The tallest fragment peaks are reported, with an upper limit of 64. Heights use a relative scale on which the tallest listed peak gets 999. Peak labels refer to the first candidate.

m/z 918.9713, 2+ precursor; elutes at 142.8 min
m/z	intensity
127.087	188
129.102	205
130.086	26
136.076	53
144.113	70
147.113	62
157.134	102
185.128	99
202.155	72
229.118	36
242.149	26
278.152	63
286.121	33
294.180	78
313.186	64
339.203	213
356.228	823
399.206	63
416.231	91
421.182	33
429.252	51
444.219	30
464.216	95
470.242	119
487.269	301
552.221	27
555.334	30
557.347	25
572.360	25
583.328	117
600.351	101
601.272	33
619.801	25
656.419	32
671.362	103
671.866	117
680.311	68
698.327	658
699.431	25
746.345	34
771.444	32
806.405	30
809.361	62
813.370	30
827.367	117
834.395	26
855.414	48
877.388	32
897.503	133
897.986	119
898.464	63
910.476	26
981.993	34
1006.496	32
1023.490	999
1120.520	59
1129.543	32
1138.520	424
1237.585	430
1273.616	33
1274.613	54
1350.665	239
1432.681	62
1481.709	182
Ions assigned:
129.102: y1-H2O
130.086: y1-NH3
147.113: y1
229.118: int(VE)
278.152: y2
339.203: b3-NH3
356.228: b3
421.182: int(EPHG)
464.216: y4
470.242: b4-NH3
487.269: b4
552.221: int(PHGEM)
572.360: a5
583.328: b5-NH3
600.351: b5
601.272: y5
680.311: y6-H2O
698.327: y6
809.361: y7-H2O
827.367: y7
1023.490: y9
1120.520: y10-H2O
1138.520: y10
1237.585: y11
1350.665: y12
1481.709: y13
Best candidate: (+43.01)-ALKMIVDPVEPHGEMK
ID confidence: 95%
Other possibilities: ALK(+43.01)MIVDPVEPHGEMK (confidence 5%)
Localization is not certain.
Modifications: carbamylation on the N-terminus
Elemental formula: C80H133N21O24S2
Monoisotopic mass: 1835.9274 Da
Error: +0.4 ppm
Share of listed intensity explained: 72%
Protein match: Transcription intermediary factor 1-beta (TRIM28, Q13263)
Species: Homo sapiens
Observed mass: 1835.928 Da
Residues the ladder does not order: A1-K3, P8-V9, G13-E14

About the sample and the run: This one is from Homo sapiens. Conditions of this sample: strain: LoVo. The enzyme used for digestion was trypsin. Method used for fragmentation: HCD.